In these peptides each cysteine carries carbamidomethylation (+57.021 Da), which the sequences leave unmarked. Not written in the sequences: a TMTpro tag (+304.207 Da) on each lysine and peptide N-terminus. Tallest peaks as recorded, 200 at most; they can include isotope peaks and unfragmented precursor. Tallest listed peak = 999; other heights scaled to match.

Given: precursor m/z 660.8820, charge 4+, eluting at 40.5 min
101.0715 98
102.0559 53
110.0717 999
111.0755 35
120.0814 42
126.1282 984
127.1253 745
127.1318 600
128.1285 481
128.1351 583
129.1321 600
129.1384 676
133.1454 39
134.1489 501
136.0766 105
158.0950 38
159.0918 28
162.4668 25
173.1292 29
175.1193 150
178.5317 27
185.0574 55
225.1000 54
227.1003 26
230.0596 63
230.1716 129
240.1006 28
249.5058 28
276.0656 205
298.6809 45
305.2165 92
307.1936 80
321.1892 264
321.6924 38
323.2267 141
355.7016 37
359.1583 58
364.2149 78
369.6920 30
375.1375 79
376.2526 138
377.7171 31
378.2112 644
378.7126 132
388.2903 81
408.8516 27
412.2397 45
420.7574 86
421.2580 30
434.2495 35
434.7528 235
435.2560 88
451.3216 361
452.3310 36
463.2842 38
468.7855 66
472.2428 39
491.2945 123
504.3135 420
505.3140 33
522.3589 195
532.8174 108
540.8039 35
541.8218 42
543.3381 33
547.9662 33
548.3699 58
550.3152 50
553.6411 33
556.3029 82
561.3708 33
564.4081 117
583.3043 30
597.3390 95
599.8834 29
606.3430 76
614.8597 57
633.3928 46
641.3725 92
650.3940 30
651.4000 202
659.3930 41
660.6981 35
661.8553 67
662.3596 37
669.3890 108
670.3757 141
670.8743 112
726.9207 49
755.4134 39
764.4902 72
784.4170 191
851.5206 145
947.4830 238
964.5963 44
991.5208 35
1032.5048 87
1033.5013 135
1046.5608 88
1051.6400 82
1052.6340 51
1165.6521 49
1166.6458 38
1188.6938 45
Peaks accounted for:
ion	m/z
immonium Q	101.0715
immonium E	102.0559
immonium H	110.0717
immonium H isotope	111.0755
tag reporter	126.1282
tag reporter	127.1253
tag reporter	127.1318
tag reporter	128.1285
tag reporter	128.1351
tag reporter	129.1321
tag reporter	129.1384
tag reporter	133.1454
tag reporter	134.1489
internal-HS	225.1000
intact tag	305.2165
b3 2+	321.1892
b3 2+ isotope	321.6924
internal-TEQ	359.1583
b4-NH3 2+	369.6920
b1	376.2526
b4 2+	378.2112
b4 2+ isotope	378.7126
b5 2+	434.7528
b5 2+ isotope	435.2560
y1	451.3216
internal-LTEQ	472.2428
b6 2+	491.2945
b2	504.3135
b2 isotope	505.3140
y2	522.3589
b7-H2O 2+	532.8174
b7 2+	541.8218
b13 3+	597.3390
b8 2+	606.3430
y3-H2O	633.3928
b3	641.3725
y3	651.4000
b9 2+	670.3757
b9 2+ isotope	670.8743
b10 2+	726.9207
b4	755.4134
y4	764.4902
y5	851.5206
y6	964.5963
y7	1051.6400
y7 isotope	1052.6340
y8	1188.6938
Candidate: AQHNLLTEQIHSLSIEAK - confident
Modifications: only the fixed ones
Formula: C104[13C]14H196N28[15N]4O35
Theoretical neutral mass: 2639.4892 Da
Mass error: +3.7 ppm
Intensity explained: 75%
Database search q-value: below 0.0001
From protein: Golgb1 protein (Golgb1, B2RWW2)
Location: 790-807
Taxon: Mus musculus
Observed mass: 2639.499 Da
Residues the ladder does not order: none

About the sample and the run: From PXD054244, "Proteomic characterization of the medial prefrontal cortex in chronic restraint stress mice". The sample was prepared from Mus musculus. Sample conditions: material: medial prefrontal cortex. The protease used was trypsin. Acquisition was done on Orbitrap Fusion Lumos.